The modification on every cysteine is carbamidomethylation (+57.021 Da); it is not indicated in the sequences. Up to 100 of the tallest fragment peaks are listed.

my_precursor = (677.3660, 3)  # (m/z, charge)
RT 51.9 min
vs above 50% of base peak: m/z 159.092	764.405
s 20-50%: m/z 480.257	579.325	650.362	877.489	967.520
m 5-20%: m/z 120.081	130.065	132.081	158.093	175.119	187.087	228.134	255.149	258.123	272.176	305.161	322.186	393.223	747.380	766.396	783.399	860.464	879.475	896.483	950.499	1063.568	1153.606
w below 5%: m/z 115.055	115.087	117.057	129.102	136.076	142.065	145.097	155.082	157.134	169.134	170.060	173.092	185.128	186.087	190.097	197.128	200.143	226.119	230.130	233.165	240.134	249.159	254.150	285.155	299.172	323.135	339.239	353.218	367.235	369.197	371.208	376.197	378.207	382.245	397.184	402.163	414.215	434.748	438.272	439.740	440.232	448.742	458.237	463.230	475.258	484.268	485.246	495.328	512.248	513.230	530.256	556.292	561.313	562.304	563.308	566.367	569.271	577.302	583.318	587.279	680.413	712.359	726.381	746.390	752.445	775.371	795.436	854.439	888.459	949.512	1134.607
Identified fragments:
175.119,y1 +R
322.186,y2 +F
393.223,y3 +A
480.257,y4 +S
579.325,y5 +V
650.362,y6 +A
764.405,y7 +N
877.489,y8 +I
1063.568,y9 +W
1134.607,y10 +A
173.092,b2 +AT
402.163,b4 +DN
530.256,b5 +K
587.279,b6 +G
783.399,b8 +PV
896.483,b9 +L
448.742,b9(2+)
967.520,b10 +A
484.268,b10(2+)
1153.606,b11 +W
577.302,b11(2+)
726.381,b14(2+) +INA
158.093,y1-NH3
305.161,y2-NH3
376.197,y3-NH3
463.230,y4-NH3
561.313,y5-H2O
562.304,y5-NH3
746.390,y7-H2O
747.380,y7-NH3
860.464,y8-NH3
155.082,b2-H2O
512.248,b5-H2O
513.230,b5-NH3
569.271,b6-H2O
439.740,b9-H2O(2+)
440.232,b9-NH3(2+)
949.512,b10-H2O
950.499,b10-NH3
475.258,b10-H2O(2+)
145.097,a2
157.134,LA-CO internal
169.134,PV-CO internal
185.128,LA internal
186.087,NA internal
197.128,PV internal
228.134,IN internal
230.130,AW-CO internal
254.150,GPV internal
258.123,AW internal
285.155,NAV internal
299.172,INA internal
367.235,GPVL internal
371.208,LAW internal
382.245,KGPV internal
414.215,WIN internal
680.413,PVLAWI internal
120.081,Imm-F
159.092,Imm-W
Top hit: ATDNKGPVLAWINAVSAFR, almost certain
Molecular formula: C92H144N26O26
Mass error: +0.8 ppm
Share of listed intensity explained: 78%
Species: Homo sapiens
Precursor neutral mass: 2029.076 Da

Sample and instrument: Species of origin: Homo sapiens. Tandem mass spectra were obtained by HCD.